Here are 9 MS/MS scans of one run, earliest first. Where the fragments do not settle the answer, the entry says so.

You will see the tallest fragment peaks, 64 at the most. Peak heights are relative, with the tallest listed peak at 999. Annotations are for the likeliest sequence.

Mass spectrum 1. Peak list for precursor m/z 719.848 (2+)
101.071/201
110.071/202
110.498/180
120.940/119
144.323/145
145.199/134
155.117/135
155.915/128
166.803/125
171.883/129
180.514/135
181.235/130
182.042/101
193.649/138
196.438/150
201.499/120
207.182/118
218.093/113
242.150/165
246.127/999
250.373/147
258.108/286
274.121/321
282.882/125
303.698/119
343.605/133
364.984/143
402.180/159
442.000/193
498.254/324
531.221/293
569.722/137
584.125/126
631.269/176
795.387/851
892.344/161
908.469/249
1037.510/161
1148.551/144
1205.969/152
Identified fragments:
mz,ion
498.254,y(4)
795.387,y(7) +PAE
908.469,y(8) +I
1037.510,y(9) +E
274.121,b(2) +C(cam)L
402.180,b(3) +Q
531.221,b(4) +E
1148.551,y(10)-17
246.127,a(2)
242.150,internal-LQ
258.108,internal-QE
101.071,imm. Q
ID: C(cam)LQEIPAETSYK, 90%

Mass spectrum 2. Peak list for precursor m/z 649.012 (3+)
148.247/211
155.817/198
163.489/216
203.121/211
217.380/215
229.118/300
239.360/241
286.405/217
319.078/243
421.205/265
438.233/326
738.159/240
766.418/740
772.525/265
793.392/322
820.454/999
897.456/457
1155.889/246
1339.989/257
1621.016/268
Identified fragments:
mz,ion
438.233,y(3) +QYK
820.454,y(7)
766.418,b(7)
897.456,b(8) +M
421.205,y(3)-17
229.118,internal-VE
ID: VNGRPLEMVEPATLQYK, 90%

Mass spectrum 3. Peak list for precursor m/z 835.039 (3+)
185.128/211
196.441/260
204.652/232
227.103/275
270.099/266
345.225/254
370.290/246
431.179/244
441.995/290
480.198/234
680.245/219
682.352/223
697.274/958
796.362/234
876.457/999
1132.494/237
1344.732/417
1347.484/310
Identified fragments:
mz,ion
345.225,y(3) +AVR
876.457,y(8)
697.274,b(6)
680.245,b(6)-17
270.099,a(2)
227.103,internal-PE
ID: HC(cam)DNGLPEDC(cam)TVQTPAFTDAVR, 60%

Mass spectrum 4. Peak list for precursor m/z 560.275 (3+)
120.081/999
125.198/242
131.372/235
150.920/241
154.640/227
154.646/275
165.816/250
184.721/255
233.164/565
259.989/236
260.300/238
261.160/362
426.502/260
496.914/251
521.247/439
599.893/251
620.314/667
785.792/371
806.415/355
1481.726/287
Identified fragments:
mz,ion
521.247,y(4)
620.314,y(5) +V
806.415,y(7) +SV
120.081,imm. F
ID: EIFEQPESVVNTMR, 60%

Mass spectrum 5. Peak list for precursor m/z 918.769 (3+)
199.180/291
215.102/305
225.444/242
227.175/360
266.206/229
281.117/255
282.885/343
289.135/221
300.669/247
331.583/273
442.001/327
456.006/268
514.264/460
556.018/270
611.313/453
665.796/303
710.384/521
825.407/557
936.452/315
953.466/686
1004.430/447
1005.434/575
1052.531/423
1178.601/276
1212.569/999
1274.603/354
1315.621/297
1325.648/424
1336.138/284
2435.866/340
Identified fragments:
mz,ion
611.313,y(5)
710.384,y(6) +V
825.407,y(7) +D
953.466,y(8) +Q
1052.531,y(9) +V
1212.569,y(10) +C(cam)
1325.648,y(11) +I
1004.430,b(8)
665.796,b(11)^2 +PTQ
215.102,internal-DV
ID: ISMFC(cam)HVEPTQVIC(cam)VQDVSSVYR, 90%

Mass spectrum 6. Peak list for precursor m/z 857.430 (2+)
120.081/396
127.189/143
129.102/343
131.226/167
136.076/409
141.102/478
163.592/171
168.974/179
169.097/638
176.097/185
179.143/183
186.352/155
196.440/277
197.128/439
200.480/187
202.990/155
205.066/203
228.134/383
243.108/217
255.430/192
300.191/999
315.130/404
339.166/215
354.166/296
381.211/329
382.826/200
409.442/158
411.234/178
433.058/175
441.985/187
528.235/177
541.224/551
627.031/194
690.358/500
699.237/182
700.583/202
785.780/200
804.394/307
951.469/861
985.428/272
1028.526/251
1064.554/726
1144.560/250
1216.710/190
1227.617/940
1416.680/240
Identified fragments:
mz,ion
690.358,y(6)
804.394,y(7) +N
951.469,y(8) +F
1064.554,y(9) +I
1227.617,y(10) +Y
228.134,b(2) +IN
339.166,b(4)-17
243.108,internal-NAG
120.081,imm. F
136.076,imm. Y
ID: INAGMYIFNPSMLSR, 90%

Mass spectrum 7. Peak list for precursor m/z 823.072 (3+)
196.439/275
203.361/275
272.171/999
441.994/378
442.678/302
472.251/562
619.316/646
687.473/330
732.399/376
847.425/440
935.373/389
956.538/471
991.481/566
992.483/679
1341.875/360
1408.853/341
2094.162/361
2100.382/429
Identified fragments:
mz,ion
272.171,y(2) +PR
472.251,y(4) +AE
619.316,y(5) +F
732.399,y(6) +L
847.425,y(7) +D
991.481,y(9) +GS
956.538,b(9)
992.483,y(9) isotope
ID: KLSQATVDLFEDEGSDLFAEPR, 90%

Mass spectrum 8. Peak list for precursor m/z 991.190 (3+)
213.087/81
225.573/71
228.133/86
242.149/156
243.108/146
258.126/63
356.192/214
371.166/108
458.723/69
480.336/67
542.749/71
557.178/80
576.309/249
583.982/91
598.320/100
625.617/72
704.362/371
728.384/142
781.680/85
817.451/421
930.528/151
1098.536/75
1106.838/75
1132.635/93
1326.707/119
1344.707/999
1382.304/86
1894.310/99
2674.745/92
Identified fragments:
mz,ion
576.309,y(5)
704.362,y(6) +Q
817.451,y(7) +I
930.528,y(8) +I
1132.635,y(10) +TT
1344.707,y(12) +PD
242.149,b(2) +LQ
356.192,b(3) +N
598.320,b(5) +LE
1326.707,y(12)-18
728.384,y(13)-17^2
213.087,internal-PD
228.133,internal-NL
243.108,internal-QN
371.166,internal-NQQ
ID: LQNLEFAQSLLNQQPDTTIIQSTNVR, 90%

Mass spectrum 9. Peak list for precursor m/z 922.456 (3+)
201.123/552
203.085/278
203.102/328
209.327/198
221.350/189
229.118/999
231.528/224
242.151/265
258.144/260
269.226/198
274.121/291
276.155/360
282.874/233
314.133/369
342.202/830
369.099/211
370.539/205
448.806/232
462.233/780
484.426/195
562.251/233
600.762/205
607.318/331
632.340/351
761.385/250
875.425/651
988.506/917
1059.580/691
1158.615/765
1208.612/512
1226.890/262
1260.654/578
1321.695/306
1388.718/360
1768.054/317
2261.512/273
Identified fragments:
mz,ion
276.155,y(2) +EK
462.233,y(3) +W
632.340,y(5) +GL
761.385,y(6) +E
875.425,y(7) +N
988.506,y(8) +L
1158.615,y(10) +GI
203.102,b(2) +TT
258.144,y(2)-18
1208.612,y(22)-18^2
314.133,b(3)-18
562.251,b(5)-18
242.151,internal-AGI
274.121,internal-LC(cam)
ID: TTETFGGIDILC(cam)NNAGILNEGLWEK, 90%
Likely also present: DIILQSNPLLEAFGNAK/2 at m/z 922.00, with b(2) 229.118, b(3) 342.202, y(6) 607.318, y(10) 1059.580, y(12) 1260.654, y(13) 1388.718

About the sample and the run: This one is from Sparus aurata. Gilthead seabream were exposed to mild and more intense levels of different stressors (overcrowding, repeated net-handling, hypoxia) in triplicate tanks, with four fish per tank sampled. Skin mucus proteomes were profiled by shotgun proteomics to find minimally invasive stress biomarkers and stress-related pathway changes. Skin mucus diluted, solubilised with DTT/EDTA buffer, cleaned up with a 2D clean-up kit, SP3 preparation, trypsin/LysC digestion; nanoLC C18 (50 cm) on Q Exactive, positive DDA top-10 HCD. Sample details: material: skin mucus; treatment: hypoxia. The enzyme used for digestion was trypsin. Recorded on Q Exactive.